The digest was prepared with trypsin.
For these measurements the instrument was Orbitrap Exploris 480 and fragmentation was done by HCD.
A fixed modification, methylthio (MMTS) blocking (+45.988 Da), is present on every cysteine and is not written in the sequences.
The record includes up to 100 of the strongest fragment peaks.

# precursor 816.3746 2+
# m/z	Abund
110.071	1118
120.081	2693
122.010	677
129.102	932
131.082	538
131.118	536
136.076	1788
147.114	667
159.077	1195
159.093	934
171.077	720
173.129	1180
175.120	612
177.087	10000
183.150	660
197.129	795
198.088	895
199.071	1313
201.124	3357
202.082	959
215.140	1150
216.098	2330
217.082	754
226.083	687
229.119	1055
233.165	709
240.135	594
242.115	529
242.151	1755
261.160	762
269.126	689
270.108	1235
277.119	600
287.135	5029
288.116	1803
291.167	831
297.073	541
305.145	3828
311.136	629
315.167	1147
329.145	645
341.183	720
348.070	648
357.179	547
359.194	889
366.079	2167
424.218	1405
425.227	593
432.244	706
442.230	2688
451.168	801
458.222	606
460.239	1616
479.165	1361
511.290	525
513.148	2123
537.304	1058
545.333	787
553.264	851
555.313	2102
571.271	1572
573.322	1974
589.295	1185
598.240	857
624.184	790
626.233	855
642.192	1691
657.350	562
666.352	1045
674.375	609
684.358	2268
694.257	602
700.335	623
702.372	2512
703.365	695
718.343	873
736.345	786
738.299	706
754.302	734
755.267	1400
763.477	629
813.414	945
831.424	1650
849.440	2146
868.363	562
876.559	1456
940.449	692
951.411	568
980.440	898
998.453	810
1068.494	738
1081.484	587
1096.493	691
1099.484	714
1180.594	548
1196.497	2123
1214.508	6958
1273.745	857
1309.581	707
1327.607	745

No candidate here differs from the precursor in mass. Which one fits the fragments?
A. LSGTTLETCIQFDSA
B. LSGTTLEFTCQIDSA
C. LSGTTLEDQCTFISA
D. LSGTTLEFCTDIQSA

Best fit: D

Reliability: near certain, 99%
Ion assignments:
120.081,imm F
159.077,y2-H2O
173.129,a2
177.087,y2
197.129,internal TL-H2O
198.088,internal QS-H2O
199.071,internal TD-H2O
201.124,b2
215.140,internal TL
216.098,internal QS
217.082,internal TD
229.119,internal DI
240.135,b3-H2O
242.151,internal IQ
277.119,internal EF
287.135,y3-H2O
288.116,y3-NH3
297.073,internal FC
305.145,y3
341.183,b4-H2O
348.070,internal CTD-H2O
357.179,internal DIQ
359.194,b4
366.079,internal CTD
432.244,a5
442.230,b5-H2O
458.222,internal TDIQ
460.239,b5
479.165,internal CTDI
513.148,internal FCTD
545.333,a6
555.313,b6-H2O
573.322,b6
674.375,a7
684.358,b7-H2O
702.372,b7
831.424,b8-H2O
849.440,b8
1081.484,b10-H2O
1099.484,b10
1196.497,b11-H2O
1214.508,b11
1309.581,b12-H2O
1327.607,b12